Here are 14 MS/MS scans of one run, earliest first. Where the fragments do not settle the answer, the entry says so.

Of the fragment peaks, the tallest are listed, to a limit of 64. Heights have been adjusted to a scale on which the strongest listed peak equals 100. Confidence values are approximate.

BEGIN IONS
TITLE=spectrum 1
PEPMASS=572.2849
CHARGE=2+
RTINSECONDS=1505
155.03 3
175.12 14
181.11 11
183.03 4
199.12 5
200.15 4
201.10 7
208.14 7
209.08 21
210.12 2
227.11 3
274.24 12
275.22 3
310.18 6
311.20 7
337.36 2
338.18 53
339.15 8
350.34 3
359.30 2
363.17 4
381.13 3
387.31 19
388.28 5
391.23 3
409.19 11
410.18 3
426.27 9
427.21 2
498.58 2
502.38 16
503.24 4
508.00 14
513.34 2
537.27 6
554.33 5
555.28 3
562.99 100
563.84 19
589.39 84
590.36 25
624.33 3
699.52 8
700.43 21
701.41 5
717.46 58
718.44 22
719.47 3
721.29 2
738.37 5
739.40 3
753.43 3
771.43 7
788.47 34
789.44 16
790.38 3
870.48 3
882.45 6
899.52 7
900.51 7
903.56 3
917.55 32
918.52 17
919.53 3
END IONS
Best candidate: Q[+0.9840]PEAQSDIVR
Match probability: 98%
Lower-ranked matches: none found
Modifications: deamidation on Q1 | Elemental formula: C47H78N14O19 | Residues whose order the peaks leave open: none
Explained peaks:
y1: 175.12
a2: 199.12
b2-H2O: 209.08
b2: 227.11
y2: 274.24
b3-H2O: 338.18
y3: 387.31
y3 iso1: 388.28
b4-H2O: 409.19
y4: 502.38
y4 iso1: 503.24
y9 2+: 508.00
b5-H2O: 537.27
precursor-H2O 2+: 562.99
y5: 589.39
y5 iso1: 590.36
b6-H2O: 624.33
y6-H2O: 699.52
y6-NH3: 700.43
y6-NH3 iso1: 701.41
y6: 717.46
y6 iso1: 718.44
y7-NH3: 771.43
y7: 788.47
y7 iso1: 789.44
b8: 870.48
y8-H2O: 899.52
y8: 917.55
y8 iso1: 918.52

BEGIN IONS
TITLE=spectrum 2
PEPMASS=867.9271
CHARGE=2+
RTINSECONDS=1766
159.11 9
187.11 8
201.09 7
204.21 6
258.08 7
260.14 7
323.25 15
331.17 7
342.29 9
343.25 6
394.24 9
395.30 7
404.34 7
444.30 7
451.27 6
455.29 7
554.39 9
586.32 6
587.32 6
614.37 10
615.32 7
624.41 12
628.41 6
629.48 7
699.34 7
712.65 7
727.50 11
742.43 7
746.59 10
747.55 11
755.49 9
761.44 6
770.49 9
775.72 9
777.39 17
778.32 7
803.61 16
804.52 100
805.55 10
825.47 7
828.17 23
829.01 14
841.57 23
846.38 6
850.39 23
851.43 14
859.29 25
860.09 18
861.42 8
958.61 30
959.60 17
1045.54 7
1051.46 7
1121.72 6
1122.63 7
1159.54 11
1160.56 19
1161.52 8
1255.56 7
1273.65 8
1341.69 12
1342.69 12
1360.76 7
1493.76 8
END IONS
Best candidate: ANHAGYYPN[+0.9840]STNIALK
Match probability: 55%
Lower-ranked matches: ANHAGYYPNSTN[+0.9840]IALK (40%)
Explained peaks for the leading candidate:
y2: 260.14
b3: 323.25
y3: 331.17
b4: 394.24
y4: 444.30
b5: 451.27
a6: 586.32
b6: 614.37
y7: 746.59
y14 2+: 775.72
b7: 777.39
b7 iso1: 778.32
a8: 846.38
precursor-H2O 2+: 859.29
y8: 861.42
y9: 958.61
y9 iso1: 959.60
y10: 1121.72
b11-H2O: 1159.54
b11-NH3: 1160.56
b11-NH3 iso1: 1161.52
b12-H2O: 1273.65
y12: 1341.69
y12 iso1: 1342.69

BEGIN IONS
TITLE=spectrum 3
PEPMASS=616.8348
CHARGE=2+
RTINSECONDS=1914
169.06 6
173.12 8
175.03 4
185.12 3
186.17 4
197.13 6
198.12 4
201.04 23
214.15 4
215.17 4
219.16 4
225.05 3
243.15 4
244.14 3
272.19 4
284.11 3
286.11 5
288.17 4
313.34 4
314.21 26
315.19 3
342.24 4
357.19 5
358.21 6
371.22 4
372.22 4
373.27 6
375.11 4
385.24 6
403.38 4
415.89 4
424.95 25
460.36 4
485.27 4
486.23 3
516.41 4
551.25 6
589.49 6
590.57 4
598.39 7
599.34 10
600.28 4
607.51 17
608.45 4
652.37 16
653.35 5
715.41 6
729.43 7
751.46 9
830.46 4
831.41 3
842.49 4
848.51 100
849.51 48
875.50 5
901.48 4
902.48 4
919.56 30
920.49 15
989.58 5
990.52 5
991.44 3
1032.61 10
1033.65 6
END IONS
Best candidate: AEIAPVTFQTR
Match probability: 99%
Lower-ranked matches: none found
Modifications: none | Elemental formula: C55H89N15O17 | Specificity: one end was not made by the enzyme | Residues whose order the peaks leave open: A1-E2, F8-R11
Explained peaks:
a2: 173.12
b2: 201.04
a3: 286.11
b3: 314.21
a4: 357.19
b4: 385.24
y7 2+: 424.95
y4: 551.25
y5: 652.37
y5 iso1: 653.35
y6: 751.46
y7-H2O: 830.46
y7: 848.51
y7 iso1: 849.51
y8-H2O: 901.48
y8-NH3: 902.48
y8: 919.56
y8 iso1: 920.49
y9: 1032.61
y9 iso1: 1033.65

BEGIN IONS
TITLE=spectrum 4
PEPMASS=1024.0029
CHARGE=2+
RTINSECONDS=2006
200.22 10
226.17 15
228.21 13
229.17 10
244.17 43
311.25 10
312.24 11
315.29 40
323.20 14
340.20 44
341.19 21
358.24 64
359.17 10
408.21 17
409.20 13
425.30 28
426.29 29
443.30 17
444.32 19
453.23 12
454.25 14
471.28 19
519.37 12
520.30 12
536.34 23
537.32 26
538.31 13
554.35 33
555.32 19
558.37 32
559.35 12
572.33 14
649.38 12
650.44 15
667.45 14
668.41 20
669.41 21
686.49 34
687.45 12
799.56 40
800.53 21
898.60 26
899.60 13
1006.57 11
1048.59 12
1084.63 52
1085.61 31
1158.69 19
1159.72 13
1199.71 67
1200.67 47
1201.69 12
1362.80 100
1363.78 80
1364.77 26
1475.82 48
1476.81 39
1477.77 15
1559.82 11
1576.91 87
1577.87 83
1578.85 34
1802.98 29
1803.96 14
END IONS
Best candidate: ENNITLYN[+0.9840]GEVLQNEPAK
Match probability: 95%
Lower-ranked matches: none found
Modifications: deamidation on N8 | Elemental formula: C88H139N23O33 | Residues whose order the peaks leave open: E1-N2, G9-E10, P16-K18
Explained peaks:
y2-H2O: 200.22
b2-H2O: 226.17
b2: 244.17
y3: 315.29
b3-H2O: 340.20
b3: 358.24
b3 iso1: 359.17
y4-H2O: 426.29
a4: 443.30
y4: 444.32
b4-H2O: 453.23
b4-NH3: 454.25
b4: 471.28
b5-H2O: 554.35
y5: 558.37
y5 iso1: 559.35
b5: 572.33
b6-H2O: 667.45
b6-NH3 or y6-H2O: 668.41
y6-NH3: 669.41
y6: 686.49
y6 iso1: 687.45
y7: 799.56
y7 iso1: 800.53
y8: 898.60
y8 iso1: 899.60
y10: 1084.63
y10 iso1: 1085.61
y11: 1199.71
y11 iso1: 1200.67
y12: 1362.80
y12 iso1: 1363.78
y13: 1475.82
y13 iso1: 1476.81
y14-NH3: 1559.82
y14: 1576.91
y14 iso1: 1577.87
y16: 1803.96

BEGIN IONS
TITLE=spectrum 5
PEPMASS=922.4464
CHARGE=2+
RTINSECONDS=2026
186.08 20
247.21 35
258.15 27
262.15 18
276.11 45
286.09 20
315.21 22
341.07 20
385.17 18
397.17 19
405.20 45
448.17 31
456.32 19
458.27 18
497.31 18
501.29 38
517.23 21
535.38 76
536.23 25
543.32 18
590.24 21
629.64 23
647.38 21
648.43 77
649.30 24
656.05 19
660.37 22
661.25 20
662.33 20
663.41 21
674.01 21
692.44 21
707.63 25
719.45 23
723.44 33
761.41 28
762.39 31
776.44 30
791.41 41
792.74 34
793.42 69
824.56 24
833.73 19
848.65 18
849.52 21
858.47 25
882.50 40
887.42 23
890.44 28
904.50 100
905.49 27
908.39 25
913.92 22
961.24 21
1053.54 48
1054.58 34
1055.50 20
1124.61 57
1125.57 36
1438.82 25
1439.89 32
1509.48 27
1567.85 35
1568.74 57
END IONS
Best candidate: FKEANEAYEILSDADK picked at isotope +1
Match probability: 99%
Lower-ranked matches: none found
Modifications: none | Elemental formula: C81H123N19O30 | Residues whose order the peaks leave open: A4-N5, D13-A14, D15-K16
Explained peaks:
b2-H2O: 258.15
y2: 262.15
b2: 276.11
y3-H2O: 315.21
b3: 405.20
y4: 448.17
b4-H2O: 458.27
y5-H2O: 517.23
y5: 535.38
y5 iso1: 536.23
b5: 590.24
y6: 648.43
y6 iso1: 649.30
b6: 719.45
y7: 761.41
a7: 762.39
b14 2+: 791.41
y15 2+: 848.65
y8: 890.44
precursor-NH3 2+: 913.92
y9: 1053.54
y9 iso1: 1054.58
y10: 1124.61
y10 iso1: 1125.57
y13: 1438.82
y14: 1567.85

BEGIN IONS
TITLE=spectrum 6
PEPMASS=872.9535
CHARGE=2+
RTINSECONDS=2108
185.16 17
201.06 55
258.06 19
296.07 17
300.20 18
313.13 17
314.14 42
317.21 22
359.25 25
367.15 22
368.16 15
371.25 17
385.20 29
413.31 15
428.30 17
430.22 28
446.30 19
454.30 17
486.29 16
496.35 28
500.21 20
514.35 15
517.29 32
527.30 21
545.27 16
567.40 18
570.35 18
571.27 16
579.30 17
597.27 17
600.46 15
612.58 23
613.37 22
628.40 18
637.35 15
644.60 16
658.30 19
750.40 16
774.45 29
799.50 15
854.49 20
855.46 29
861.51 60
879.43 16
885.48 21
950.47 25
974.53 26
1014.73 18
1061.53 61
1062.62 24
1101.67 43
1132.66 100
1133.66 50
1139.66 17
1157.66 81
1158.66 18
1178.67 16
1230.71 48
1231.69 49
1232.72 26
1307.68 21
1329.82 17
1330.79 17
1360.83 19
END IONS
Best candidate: EAIAQ[+0.9840]VASISAADAEIGK
Match probability: 99%
Lower-ranked matches: none found
Modifications: deamidation on Q5 | Elemental formula: C74H125N19O29 | Residues whose order the peaks leave open: E1-A2, A11-D13, I16-K18
Explained peaks:
b2: 201.06
b3-H2O: 296.07
y3-NH3: 300.20
b3: 314.14
y3: 317.21
b4-H2O: 367.15
b4: 385.20
y4-H2O: 428.30
y4: 446.30
a5: 486.29
b5: 514.35
y5: 517.29
b6: 613.37
y8: 774.45
y9: 861.51
y10: 974.53
y11: 1061.53
y11 iso1: 1062.62
y12: 1132.66
y12 iso1: 1133.66
y13: 1231.69
y13 iso1: 1232.72
y14: 1360.83

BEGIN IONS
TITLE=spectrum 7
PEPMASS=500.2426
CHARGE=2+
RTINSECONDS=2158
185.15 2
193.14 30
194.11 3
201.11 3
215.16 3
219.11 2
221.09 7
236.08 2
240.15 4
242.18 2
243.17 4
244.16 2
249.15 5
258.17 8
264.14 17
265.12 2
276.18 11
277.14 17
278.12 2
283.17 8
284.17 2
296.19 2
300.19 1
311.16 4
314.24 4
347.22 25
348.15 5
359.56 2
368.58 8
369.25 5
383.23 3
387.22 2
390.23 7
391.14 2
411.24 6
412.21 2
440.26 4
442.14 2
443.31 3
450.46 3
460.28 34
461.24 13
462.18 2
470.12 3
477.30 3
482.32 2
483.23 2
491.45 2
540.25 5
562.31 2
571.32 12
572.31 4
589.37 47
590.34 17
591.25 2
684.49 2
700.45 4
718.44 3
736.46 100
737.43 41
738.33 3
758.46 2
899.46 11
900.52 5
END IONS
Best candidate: [+43.0058]-GYFEIAEK
Match probability: 85%
Lower-ranked matches: none found
Modifications: carbamylation on the N-terminus | Elemental formula: C46H66N10O15 | Residues whose order the peaks leave open: E7-K8
Explained peaks:
y2-H2O: 258.17
b2: 264.14
y2: 276.18
y3: 347.22
y6 2+: 368.58
a3: 383.23
b3: 411.24
b3 iso1: 412.21
y4-NH3: 443.31
y7 2+: 450.46
y4: 460.28
y4 iso1: 461.24
b4: 540.25
y5-H2O: 571.32
y5: 589.37
y5 iso1: 590.34
y6-H2O: 718.44
y6: 736.46
y6 iso1: 737.43
y7: 899.46
y7 iso1: 900.52

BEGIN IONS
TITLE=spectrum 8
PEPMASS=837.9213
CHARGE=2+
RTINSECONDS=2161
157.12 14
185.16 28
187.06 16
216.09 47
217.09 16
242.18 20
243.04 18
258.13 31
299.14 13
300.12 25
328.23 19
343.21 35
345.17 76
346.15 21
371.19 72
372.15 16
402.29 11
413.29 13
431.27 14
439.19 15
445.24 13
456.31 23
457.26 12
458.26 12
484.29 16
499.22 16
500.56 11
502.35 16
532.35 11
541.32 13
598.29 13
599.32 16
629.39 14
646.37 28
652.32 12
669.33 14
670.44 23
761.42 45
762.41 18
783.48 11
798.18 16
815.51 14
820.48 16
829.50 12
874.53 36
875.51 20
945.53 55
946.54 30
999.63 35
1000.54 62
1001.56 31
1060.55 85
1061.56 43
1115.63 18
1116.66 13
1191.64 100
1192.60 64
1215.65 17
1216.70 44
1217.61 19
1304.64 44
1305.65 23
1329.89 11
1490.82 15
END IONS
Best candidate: LAGEIMDALN[+0.9840]NSGAAVK
Match probability: 95%
Lower-ranked matches: none found
Modifications: deamidation on N10 | Elemental formula: C70H119N19O26S | Residues whose order the peaks leave open: L1-A2, G13-K17
Explained peaks:
a2: 157.12
b2: 185.16
b3: 242.18
y3-H2O: 299.14
y3-NH3: 300.12
a4: 343.21
b4: 371.19
b4 iso1: 372.15
y5: 445.24
a5: 456.31
b5: 484.29
y6: 532.35
b6-NH3: 598.29
y7-NH3: 629.39
y7: 646.37
y8: 761.42
y8 iso1: 762.41
b8-H2O: 783.48
y9: 874.53
y9 iso1: 875.51
y10: 945.53
y10 iso1: 946.54
y11: 1060.55
y11 iso1: 1061.56
y12: 1191.64
y12 iso1: 1192.60
y13: 1304.64
y13 iso1: 1305.65
y15: 1490.82

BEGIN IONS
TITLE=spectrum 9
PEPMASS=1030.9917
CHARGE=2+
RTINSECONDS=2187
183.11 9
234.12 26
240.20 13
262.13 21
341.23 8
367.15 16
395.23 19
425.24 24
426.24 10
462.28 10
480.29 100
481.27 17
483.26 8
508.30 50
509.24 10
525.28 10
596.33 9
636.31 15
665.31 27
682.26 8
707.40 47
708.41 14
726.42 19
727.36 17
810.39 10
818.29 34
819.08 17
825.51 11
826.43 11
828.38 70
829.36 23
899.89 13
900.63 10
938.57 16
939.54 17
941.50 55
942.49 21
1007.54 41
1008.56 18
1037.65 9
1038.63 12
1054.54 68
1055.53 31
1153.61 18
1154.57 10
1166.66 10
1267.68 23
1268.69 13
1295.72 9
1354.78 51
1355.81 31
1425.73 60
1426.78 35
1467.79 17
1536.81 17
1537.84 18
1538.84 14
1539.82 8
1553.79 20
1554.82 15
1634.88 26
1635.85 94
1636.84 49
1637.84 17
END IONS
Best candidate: NFYPAGDEQ[+0.9840]VLVYETTGR picked at isotope +1
Match probability: 60%
Lower-ranked matches: none found
Explained peaks:
a2: 234.12
b2: 262.13
b3: 425.24
y6: 726.42
y15 2+: 818.29
y7: 825.51
y16 2+: 899.89
y8: 938.57
y9: 1037.65
y10: 1166.66
y11: 1295.72
y13: 1467.79
y15: 1635.85
y15 iso1: 1636.84

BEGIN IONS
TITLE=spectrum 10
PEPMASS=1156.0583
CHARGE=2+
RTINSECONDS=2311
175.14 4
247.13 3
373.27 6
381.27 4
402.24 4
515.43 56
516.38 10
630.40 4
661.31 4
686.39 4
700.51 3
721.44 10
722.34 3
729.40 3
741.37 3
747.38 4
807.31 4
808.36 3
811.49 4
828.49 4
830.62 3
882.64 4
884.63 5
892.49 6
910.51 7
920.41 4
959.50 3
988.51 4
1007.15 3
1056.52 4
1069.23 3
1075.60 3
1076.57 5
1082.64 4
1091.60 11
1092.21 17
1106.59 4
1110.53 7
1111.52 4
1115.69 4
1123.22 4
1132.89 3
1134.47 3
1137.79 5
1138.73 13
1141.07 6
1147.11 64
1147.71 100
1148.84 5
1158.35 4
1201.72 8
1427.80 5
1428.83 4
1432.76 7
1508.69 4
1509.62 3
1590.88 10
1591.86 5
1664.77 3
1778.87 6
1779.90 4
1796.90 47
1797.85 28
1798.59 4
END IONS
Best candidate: VFM[+15.9949]AEQLGQAPMGGAQRGQYR
Match probability: 45%
Lower-ranked matches: EAAALNEYPENVSALSDLGIGR plus a sodium ion in place of a proton (+21.982 Da), site not determined (10%)
Explained peaks for the leading candidate:
y1: 175.14
b2: 247.13
y5-H2O: 661.31
b8: 892.49
y18 2+: 959.50
b10: 1091.60
precursor-H2O 2+: 1147.11

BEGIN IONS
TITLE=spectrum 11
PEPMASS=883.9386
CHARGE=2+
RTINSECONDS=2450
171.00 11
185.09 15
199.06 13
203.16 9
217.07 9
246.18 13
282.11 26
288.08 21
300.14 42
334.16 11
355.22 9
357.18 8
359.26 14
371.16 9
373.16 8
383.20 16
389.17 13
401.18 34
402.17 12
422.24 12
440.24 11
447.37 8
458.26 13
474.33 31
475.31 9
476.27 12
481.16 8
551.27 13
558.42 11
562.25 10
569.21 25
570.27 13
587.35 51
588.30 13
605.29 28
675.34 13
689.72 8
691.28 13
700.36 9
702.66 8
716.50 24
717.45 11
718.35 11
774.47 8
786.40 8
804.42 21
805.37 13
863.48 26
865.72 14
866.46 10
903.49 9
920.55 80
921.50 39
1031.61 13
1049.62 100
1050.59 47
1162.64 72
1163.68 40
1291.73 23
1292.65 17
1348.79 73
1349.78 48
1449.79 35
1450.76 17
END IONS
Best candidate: N[+0.9840]TTTGEIEGFEIDLVK
Match probability: 98%
Lower-ranked matches: none found
Modifications: deamidation on N1 | Elemental formula: C77H123N17O30 | Residues whose order the peaks leave open: N1-T2, V15-K16
Explained peaks:
b2-H2O: 199.06
b2: 217.07
y2: 246.18
b3-H2O: 300.14
y3: 359.26
b4-H2O: 401.18
b5-H2O: 458.26
y4: 474.33
y4 iso1: 475.31
b5: 476.27
y5: 587.35
b6: 605.29
b7-H2O: 700.36
y6: 716.50
y6 iso1: 717.45
b7: 718.35
y7: 863.48
y8-NH3: 903.49
y8: 920.55
y8 iso1: 921.50
y9-H2O: 1031.61
y9: 1049.62
y9 iso1: 1050.59
y10: 1162.64
y10 iso1: 1163.68
y11: 1291.73
y11 iso1: 1292.65
y12: 1348.79
y12 iso1: 1349.78
y13: 1449.79
y13 iso1: 1450.76

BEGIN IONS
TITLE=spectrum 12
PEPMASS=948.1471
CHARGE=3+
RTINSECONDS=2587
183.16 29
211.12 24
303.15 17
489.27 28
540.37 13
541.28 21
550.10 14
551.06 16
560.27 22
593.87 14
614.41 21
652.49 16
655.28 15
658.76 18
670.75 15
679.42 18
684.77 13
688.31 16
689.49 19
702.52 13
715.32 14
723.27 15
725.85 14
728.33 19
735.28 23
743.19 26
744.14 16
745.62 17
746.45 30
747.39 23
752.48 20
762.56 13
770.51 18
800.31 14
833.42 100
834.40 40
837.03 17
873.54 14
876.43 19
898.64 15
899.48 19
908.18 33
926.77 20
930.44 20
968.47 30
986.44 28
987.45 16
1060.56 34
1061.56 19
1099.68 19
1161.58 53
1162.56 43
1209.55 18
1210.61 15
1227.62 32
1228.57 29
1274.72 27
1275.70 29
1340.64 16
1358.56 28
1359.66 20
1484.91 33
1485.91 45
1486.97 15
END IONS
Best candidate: LAGLGQN[+0.9840]DESLQMPIITNISGEAWGVK
Match probability: 80%
Lower-ranked matches: LAGLGQ[+0.9840]NDESLQMPIITNISGEAWGVK (15%)
Explained peaks for the leading candidate:
y3: 303.15
y4: 489.27
b6: 540.37
y5: 560.27
b7: 655.28
y6: 689.49
b14 2+ or y7-H2O: 728.33
y14 2+: 743.19
y7: 746.45
b8: 770.51
y8: 833.42
y8 iso1: 834.40
b9: 899.48
b10-H2O: 968.47
b10: 986.44
b10 iso1: 987.45
y10: 1060.56
y10 iso1: 1061.56
y11: 1161.58
y11 iso1: 1162.56
b12-H2O: 1209.55
b12: 1227.62
b12 iso1: 1228.57
y12: 1274.72
b13-H2O: 1340.64
b13: 1358.56
b13 iso1: 1359.66
y14: 1484.91

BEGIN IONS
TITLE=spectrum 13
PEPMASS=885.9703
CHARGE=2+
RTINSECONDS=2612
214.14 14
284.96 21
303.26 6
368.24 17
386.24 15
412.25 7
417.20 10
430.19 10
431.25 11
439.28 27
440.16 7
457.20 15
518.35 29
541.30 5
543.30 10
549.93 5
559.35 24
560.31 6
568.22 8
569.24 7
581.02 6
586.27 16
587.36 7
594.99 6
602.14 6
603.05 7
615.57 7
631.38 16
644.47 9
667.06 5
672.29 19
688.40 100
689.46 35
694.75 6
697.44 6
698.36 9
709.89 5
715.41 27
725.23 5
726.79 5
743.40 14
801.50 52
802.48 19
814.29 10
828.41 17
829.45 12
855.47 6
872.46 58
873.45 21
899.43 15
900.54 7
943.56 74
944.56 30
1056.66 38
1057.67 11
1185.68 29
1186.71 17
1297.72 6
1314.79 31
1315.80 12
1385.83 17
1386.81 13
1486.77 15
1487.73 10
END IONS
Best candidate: [+43.0058]-IGATAEEIAAIGITNQR
Match probability: 60%
Lower-ranked matches: none found
Explained peaks:
b2: 214.14
y2: 303.26
b4-H2O: 368.24
b4: 386.24
y3: 417.20
b5-H2O: 439.28
b5-H2O iso1: 440.16
b5: 457.20
y4: 518.35
b6-H2O: 568.22
b6: 586.27
b6 iso1: 587.36
y5: 631.38
y6: 688.40
y6 iso1: 689.46
b7-H2O: 697.44
b7-NH3: 698.36
b7: 715.41
y7: 801.50
y7 iso1: 802.48
b8: 828.41
b8 iso1: 829.45
y8-NH3: 855.47
y8: 872.46
y8 iso1: 873.45
b9: 899.43
b9 iso1: 900.54
y9: 943.56
y9 iso1: 944.56
y10: 1056.66
y10 iso1: 1057.67
y11: 1185.68
y11 iso1: 1186.71
y12-NH3: 1297.72
y12: 1314.79
y12 iso1: 1315.80
y13: 1385.83
y13 iso1: 1386.81
y14: 1486.77
y14 iso1: 1487.73

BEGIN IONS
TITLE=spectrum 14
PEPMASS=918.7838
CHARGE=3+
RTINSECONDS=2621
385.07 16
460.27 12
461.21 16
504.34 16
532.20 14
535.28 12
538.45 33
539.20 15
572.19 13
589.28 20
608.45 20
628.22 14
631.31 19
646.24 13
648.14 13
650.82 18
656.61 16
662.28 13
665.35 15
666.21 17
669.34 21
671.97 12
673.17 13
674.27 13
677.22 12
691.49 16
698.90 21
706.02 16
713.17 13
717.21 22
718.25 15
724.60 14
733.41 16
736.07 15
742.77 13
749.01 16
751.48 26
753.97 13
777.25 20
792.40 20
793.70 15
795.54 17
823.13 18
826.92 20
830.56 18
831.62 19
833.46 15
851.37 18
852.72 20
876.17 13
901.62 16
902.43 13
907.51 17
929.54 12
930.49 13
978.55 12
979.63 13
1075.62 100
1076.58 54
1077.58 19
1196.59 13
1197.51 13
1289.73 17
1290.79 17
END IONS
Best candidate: MIESAGFDMVDLGVDVPADTFVQAVK
Match probability: 90%
Lower-ranked matches: none found
Modifications: none | Elemental formula: C122H192N28O40S2 | Specificity: one end was not made by the enzyme | Residues whose order the peaks leave open: M1-S4, F7-D8, M9-D11, L12-V14, D15-V16, F21-K26
Explained peaks:
b4: 461.21
b5: 532.20
y10 2+: 538.45
b6: 589.28
y6: 691.49
b14 2+: 733.41
y7: 792.40
b8: 851.37
y8: 907.51
y9: 978.55
y10: 1075.62
y10 iso1: 1076.58
b11: 1196.59
y12: 1289.73
y12 iso1: 1290.79

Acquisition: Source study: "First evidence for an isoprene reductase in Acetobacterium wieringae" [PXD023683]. Conditions of this sample: organism: enrichment culture (Acetobacterium wieringae and Comamonas sp.); material: cells; medium: H2/bicarbonate minimal medium; treatment: no isoprene; time: 10 days. Protease for the digest: trypsin. MS instrument: Orbitrap Fusion Lumos | fragmentation: HCD. Expect fragment mass errors of up to 0.5 m/z.